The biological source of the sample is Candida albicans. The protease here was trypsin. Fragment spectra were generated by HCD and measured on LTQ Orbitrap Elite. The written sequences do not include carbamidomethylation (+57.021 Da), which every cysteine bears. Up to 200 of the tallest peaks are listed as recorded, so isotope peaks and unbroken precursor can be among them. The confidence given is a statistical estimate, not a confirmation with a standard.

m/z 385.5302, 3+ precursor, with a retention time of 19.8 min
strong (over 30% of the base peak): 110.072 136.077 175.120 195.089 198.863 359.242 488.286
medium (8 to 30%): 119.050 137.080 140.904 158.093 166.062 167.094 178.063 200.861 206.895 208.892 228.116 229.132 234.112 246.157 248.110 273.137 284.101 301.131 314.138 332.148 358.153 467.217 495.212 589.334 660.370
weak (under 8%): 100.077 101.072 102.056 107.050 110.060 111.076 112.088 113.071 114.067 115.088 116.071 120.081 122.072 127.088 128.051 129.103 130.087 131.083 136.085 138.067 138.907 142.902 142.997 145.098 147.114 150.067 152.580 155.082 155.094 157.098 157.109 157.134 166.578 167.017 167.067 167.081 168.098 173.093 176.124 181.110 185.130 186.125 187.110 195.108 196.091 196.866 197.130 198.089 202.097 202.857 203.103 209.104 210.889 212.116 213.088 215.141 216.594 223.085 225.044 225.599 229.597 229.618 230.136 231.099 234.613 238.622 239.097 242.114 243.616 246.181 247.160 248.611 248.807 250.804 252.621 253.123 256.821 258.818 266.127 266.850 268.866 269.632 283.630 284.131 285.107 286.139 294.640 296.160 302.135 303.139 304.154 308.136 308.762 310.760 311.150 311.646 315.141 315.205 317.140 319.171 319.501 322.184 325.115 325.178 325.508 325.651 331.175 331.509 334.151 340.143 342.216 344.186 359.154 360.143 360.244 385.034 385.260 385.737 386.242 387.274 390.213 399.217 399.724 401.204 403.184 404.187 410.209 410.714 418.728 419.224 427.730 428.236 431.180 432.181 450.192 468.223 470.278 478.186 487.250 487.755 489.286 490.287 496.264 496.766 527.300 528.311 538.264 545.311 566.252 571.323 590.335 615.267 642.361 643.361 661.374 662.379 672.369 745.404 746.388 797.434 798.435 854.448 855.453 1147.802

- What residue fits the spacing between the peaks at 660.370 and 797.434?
  Here the gap is 137.064, a match for histidine (H) with its residue mass of 137.059.

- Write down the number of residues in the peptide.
  Its length is 10 residues.

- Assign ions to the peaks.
  imm E 102.056
imm H 110.072
imm H 13C 111.076
imm R-NH3 112.088
imm Y 136.077
imm Y 13C 137.080
int. AT-CO 145.098
int. AT-H2O 155.082
y(1)-H2O 157.109
int. IA-CO 157.134
y(1)-NH3 158.093
int. HG-CO 167.094
int. HG-CO 13C 168.098
int. AT 173.093
y(1) 175.120
y(1) 13C 176.124
int. HA-CO 181.110
int. IA 185.130
int. HG 195.089
int. HG 13C 196.091
int. TE-CO 203.103
int. HA 209.104
int. TE-H2O 213.088
y(2)-NH3 229.132
y(2)-NH3 13C 230.136
int. TE 231.099
y(2) 246.157
y(2) 13C 247.160
b(4)²⁺ 248.110
b(4)²⁺ 13C 248.611
int. GHA 266.127
a(2) 273.137
b(5)²⁺ 283.630
b(2) 301.131
int. ATE 302.135
int. ATE 13C 303.139
y(9)³⁺ 331.175
y(9)³⁺ 13C 331.509
int. HGH 332.148
b(6)²⁺ 334.151
b(3)-H2O 340.143
y(3)-NH3 342.216
int. TEI 344.186
b(3) 358.153
b(3) 13C 359.154
y(3) 359.242
y(3) 13C 360.244
y(7)-H2O²⁺ 390.213
y(7)²⁺ 399.217
int. HGHA 403.184
y(8)-H2O²⁺ 418.728
y(8)²⁺ 427.730
y(8)²⁺ 13C 428.236
a(4) 467.217
a(4) 13C 468.223
y(4)-H2O 470.278
y(9)-H2O²⁺ 487.250
y(9)-H2O²⁺ 13C 487.755
y(4) 488.286
y(4) 13C 489.286
y(4) 13C2 490.287
b(4) 495.212
y(9)²⁺ 496.264
y(9)²⁺ 13C 496.766
b(5) 566.252
y(5)-H2O 571.323
y(5) 589.334
y(5) 13C 590.335
y(6)-H2O 642.361
y(6)-H2O 13C 643.361
y(6) 660.370
y(6) 13C 661.374
y(6) 13C2 662.379
y(7) 797.434
y(7) 13C 798.435
y(8) 854.448
y(8) 13C 855.453

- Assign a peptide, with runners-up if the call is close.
    YHGHATEIAR | 99%